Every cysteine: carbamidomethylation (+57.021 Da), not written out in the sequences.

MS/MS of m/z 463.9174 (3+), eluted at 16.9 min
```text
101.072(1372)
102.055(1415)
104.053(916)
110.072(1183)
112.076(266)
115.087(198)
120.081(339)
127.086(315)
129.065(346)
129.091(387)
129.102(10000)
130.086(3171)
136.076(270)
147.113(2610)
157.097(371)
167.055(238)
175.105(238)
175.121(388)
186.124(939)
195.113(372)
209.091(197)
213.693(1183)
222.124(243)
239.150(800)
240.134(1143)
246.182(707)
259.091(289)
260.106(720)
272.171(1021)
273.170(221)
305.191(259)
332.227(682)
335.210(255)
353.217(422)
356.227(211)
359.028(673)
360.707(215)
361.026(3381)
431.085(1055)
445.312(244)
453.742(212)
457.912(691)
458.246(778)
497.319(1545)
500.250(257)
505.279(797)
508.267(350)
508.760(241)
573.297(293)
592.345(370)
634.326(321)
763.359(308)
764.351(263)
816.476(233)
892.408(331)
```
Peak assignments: 147.113 (y1) | 246.182 (y2) | 505.279 (y4) | 634.326 (y5) | 763.359 (y6) | 892.408 (y7) | 508.760 (b8^2) | 129.102 (y1-H2O) | 130.086 (y1-NH3) | 356.227 (y3-H2O) | 239.150 (b2-H2O) | 240.134 (b2-NH3) | 120.081 (b2-H2O^2) | 353.217 (b3-NH3) | 305.191 (b5-H2O^2) | 500.250 (b8-NH3^2) | 101.072 (a1) | 457.912 (precursor-H2O^3) | 458.246 (precursor-NH3^3) | 102.055 (imm. E) | 104.053 (imm. M)
What it could be:
#1 QKIKEEEMQVK: confident
Modifications: none
Molecular formula: C59H104N16O20S
Theoretical neutral mass: 1388.7334 Da
Precursor mass error: -2.1 ppm
Bond coverage: 7 of 10
From protein: Band 7 domain-containing protein (DPMN_150656, A0A9D4FI36)
Position in protein: 248-258
Protein's organism: Dreissena polymorpha
Order taken from the database: Q1-K4

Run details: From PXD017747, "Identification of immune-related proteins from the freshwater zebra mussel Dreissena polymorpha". Sample: Dreissena polymorpha. Protein cleavage by trypsin. MS/MS acquired on Q Exactive HF.